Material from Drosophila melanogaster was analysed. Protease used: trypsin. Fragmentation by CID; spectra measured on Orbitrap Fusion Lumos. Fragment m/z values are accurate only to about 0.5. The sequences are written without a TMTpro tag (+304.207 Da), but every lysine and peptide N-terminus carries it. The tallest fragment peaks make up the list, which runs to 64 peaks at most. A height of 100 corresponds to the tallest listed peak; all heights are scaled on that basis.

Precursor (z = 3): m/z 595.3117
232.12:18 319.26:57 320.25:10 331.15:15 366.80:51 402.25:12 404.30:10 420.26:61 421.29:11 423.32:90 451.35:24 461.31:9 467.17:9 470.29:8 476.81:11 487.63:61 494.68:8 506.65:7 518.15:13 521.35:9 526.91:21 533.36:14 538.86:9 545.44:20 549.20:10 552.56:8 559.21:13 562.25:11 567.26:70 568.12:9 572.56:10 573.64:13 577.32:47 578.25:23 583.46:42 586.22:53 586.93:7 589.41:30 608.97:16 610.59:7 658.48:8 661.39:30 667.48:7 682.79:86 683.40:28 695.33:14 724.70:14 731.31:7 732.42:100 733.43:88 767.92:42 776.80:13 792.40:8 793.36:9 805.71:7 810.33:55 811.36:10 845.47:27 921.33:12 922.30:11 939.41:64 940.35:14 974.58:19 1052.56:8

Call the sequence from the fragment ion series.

Since the precursor at m/z 595.3117 has charge 3+, its neutral mass is 1782.913 Da.

Take water plus a proton (19.018) as the start and read the y series from the C-terminus:
y2 232.12: +213.10 = a gap (could be G + R, or N + V, in either order)
y3 319.26: +87.14 = S
y4 420.26: +101.00 = T
y5 567.26: +147.00 = F
y6 695.33: +128.07 = Q
y7 810.33: +115.00 = D
y8 939.41: +129.08 = E
y9 1052.56: +113.15 = L/I
Taking the last y ion from MH+ leaves 731.36 = unidentified residues

Series: b; read from: N-terminus; start: a proton (1.007):
b1 404.30: +403.29 = V with the terminal +304.21
b2 533.36: +129.06 = E
b3 661.39: +128.03 = Q
b4 732.42: +71.03 = A
b5 845.47: +113.05 = L/I
b6 974.58: +129.11 = E

Reading, N- to C-terminus: VEQALEDQFTS<213.10> (unresolved stretches are given as masses). L stands for leucine or isoleucine, which have the same mass.

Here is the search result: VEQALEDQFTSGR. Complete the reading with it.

213.10 = GR (calculated 213.123)
Calculated mass 1782.907 Da; observed 1782.913 Da.

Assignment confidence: confident, 99%
Fragment annotation:
- 232.12: y(2)
- 319.26: y(3)
- 420.26: y(4)
- 567.26: y(5)
- 695.33: y(6)
- 810.33: y(7)
- 939.41: y(8)
- 470.29: y(8) 2+
- 1052.56: y(9)
- 526.91: y(9) 2+
- 562.25: y(10) 2+
- 404.30: b(1)
- 533.36: b(2)
- 661.39: b(3)
- 732.42: b(4)
- 845.47: b(5)
- 974.58: b(6)
- 487.63: b(6) 2+
- 545.44: b(7) 2+
- 682.79: b(9) 2+
- 776.80: b(11) 2+
- 805.71: b(12) 2+
- 402.25: y(4)-H2O
- 792.40: y(7)-H2O
- 793.36: y(7)-NH3
- 767.92: b(11)-H2O 2+
- 589.41: parent-H2O 3+
- 421.29: y(4) isotope
- 568.12: y(5) isotope
- 811.36: y(7) isotope
- 940.35: y(8) isotope